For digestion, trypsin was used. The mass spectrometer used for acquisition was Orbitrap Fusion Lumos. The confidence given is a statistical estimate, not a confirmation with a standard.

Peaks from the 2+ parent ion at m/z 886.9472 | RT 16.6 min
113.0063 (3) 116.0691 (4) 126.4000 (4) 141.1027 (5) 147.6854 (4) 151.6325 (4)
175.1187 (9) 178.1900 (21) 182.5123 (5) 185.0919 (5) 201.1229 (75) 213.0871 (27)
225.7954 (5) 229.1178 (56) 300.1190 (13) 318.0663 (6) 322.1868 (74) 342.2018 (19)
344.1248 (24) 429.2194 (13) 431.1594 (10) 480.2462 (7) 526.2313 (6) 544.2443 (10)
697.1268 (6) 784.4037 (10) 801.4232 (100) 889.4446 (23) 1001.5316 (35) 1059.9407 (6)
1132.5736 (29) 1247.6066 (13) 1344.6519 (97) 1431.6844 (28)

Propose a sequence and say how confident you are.
DILSPDMISPPLGDFR
Certainty: high, 99%
Competing matches: none close

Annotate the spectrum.
175.1187 [y1 +R]; 322.1868 [y2 +F]; 801.4232 [y7]; 1001.5316 [y9 +IS]; 1132.5736 [y10 +M]; 1247.6066 [y11 +D]; 1344.6519 [y12 +P]; 1431.6844 [y13 +S]; 229.1178 [b2 +DI]; 342.2018 [b3 +L]; 784.4037 [y7-NH3]; 201.1229 [a2]; 185.0919 [int. SP]; 213.0871 [int. PD]; 300.1190 [int. SPD]; 344.1248 [int. PDM]; 431.1594 [int. SPDM]; 480.2462 [int. PPLGD]; 544.2443 [int. PDMIS]

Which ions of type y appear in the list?
y1, y2, y7, y9, y10, y11, y12 and y13.